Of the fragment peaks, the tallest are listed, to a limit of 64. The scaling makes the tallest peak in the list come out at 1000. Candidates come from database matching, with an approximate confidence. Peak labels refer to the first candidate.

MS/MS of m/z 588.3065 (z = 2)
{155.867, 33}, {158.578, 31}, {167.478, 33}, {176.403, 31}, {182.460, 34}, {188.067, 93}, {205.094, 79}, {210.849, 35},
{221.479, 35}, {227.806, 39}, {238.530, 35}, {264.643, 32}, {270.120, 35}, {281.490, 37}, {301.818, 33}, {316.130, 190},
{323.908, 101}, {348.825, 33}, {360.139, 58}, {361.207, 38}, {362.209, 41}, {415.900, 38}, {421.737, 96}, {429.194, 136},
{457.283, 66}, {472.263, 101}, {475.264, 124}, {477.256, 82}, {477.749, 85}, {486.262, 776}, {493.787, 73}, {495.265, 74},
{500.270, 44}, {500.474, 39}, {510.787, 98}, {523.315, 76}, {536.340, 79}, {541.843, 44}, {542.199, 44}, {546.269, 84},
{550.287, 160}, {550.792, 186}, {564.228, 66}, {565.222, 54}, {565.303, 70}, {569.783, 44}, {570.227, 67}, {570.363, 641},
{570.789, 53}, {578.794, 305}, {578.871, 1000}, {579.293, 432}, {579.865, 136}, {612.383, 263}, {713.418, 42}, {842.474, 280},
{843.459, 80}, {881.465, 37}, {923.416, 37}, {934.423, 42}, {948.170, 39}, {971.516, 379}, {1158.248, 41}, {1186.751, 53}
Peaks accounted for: b8++ = 486.262, precursor-H2O++ = 579.293, b8 = 971.516, b7 = 842.474, b5 = 612.383, y2-H2O = 316.130, b7++ = 421.737, b8-NH3++ = 477.749, b8-H2O++ = 477.256, y1 = 205.094, y4 = 564.228, internal-TEE = 360.139, b6 = 713.418, y7 = 934.423
Interpretation: KLRVDTEEW, probability 0.95
Modified residues: none
Share of listed intensity explained: 37%
Backbone bonds with an ion: 5 of 8
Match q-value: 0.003
Protein match: Ubiquitin carboxyl-terminal hydrolase 24 (USP24, Q9UPU5)
Measured neutral mass: 1174.598 Da
Order not shown by the fragments: K1-L2, R3-D5

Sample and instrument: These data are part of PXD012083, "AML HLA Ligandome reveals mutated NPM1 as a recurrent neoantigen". Sample origin: Homo sapiens. Sample conditions: material: peripheral blood mononuclear cells; clinical group: acute myeloid leukemia; extract: HLA-bound peptides (immunoprecipitation). The experiment did not involve protease digestion of the sample. Fragmented by CID.